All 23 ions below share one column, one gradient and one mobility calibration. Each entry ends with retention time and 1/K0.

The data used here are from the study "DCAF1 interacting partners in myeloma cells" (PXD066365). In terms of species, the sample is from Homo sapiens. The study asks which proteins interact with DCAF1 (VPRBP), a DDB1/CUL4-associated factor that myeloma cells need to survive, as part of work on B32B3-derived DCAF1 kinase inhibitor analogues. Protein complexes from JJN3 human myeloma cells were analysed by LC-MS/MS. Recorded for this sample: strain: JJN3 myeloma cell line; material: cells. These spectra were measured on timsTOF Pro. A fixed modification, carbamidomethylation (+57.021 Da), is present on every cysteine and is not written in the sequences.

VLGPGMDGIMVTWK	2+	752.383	96.1	1.015
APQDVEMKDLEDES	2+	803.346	64.5	1.014
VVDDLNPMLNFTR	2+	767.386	92.4	0.993
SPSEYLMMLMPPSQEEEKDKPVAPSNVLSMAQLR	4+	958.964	104.5	0.969
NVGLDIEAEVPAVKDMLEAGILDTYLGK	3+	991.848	115.9	1.054
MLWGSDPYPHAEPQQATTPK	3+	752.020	70.1	0.948
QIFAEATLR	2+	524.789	62.3	0.848
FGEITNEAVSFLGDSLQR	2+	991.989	103.5	1.142
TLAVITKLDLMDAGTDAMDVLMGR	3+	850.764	113.5	1.068
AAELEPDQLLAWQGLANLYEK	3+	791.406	110.3	1.045
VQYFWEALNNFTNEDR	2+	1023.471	106.5	1.147
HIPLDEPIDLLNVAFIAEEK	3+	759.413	110.9	1.003
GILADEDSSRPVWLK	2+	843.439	77.5	1.093
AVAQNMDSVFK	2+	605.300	60.3	0.889
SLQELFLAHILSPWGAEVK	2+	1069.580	111.1	1.278
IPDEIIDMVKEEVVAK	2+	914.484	98.5	1.202
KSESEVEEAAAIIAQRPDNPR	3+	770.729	71.1	1.021
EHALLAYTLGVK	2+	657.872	71.8	0.952
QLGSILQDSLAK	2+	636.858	77.1	0.926
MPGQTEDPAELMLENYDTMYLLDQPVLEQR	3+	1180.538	114.4	1.092
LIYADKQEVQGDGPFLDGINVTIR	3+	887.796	94.9	0.959
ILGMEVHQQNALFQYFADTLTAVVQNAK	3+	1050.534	118.6	1.141
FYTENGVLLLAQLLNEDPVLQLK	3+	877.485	118.9	1.101